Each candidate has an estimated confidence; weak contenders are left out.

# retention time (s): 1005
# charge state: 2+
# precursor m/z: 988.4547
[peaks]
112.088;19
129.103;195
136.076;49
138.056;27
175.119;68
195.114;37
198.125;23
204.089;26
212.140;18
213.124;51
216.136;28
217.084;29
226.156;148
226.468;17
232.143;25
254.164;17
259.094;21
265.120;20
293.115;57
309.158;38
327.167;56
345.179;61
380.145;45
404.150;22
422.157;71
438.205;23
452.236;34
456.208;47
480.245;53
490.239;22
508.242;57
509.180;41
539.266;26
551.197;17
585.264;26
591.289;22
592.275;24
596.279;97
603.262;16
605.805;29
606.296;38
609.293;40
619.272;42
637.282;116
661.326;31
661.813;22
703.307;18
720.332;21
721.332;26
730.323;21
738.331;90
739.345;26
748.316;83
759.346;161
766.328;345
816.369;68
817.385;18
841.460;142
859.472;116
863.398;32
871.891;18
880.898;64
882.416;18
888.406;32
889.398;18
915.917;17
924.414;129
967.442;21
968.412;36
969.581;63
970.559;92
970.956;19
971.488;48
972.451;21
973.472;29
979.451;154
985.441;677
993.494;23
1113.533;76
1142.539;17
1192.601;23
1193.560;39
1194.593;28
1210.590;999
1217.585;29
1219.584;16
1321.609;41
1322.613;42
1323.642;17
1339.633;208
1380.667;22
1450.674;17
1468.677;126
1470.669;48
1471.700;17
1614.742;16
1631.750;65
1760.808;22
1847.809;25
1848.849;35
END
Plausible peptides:
#1 KSEYEEPKPEYGSGYGR: 99%
Modifications: none
Explained intensity: 74%
Backbone bonds with an ion: 13 of 16
Observed mass: 1974.895 Da
Assignments: y11 1210.590, y9 985.441, b6 766.328, y12 1339.633, y7 759.346, p-18(2+) 979.451, int(PK) 226.156, y16(2+) 924.414, y13 1468.677, b5 637.282, y6 596.279, a6 738.331, b6-18 748.316, y10 1113.533, int(EYE) 422.157, y1 175.119, y14(2+) 816.369, y14 1631.750, y15(2+) 880.898, b3 345.179, b4 508.242, int(EY) 293.115, b3-18 327.167, a4 480.245, immonium Y 136.076, int(SEY) 380.145, y12-17 1322.613, b5-18 619.272, y12-18 1321.609, b10(2+) 609.293, y11-17 1193.560, y9-17 968.412, b10 1217.585, y11(2+) 605.805, b8-18 973.472, int(SE) 217.084, b2 216.136, y5 539.266, y16 1847.809, y2 232.143, b2-18 198.125, b4-18 490.239, y15 1760.808, int(EYE-18) 404.150, y12-17(2+) 661.813, y9-18 967.442, int(EE) 259.094, int(EY-28) 265.120, immonium R-17 112.088, y15-18(2+) 871.891, y13-18 1450.674, int(EYEE) 551.197

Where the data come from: Proteolysis: trypsin. The spectra were recorded with HCD fragmentation.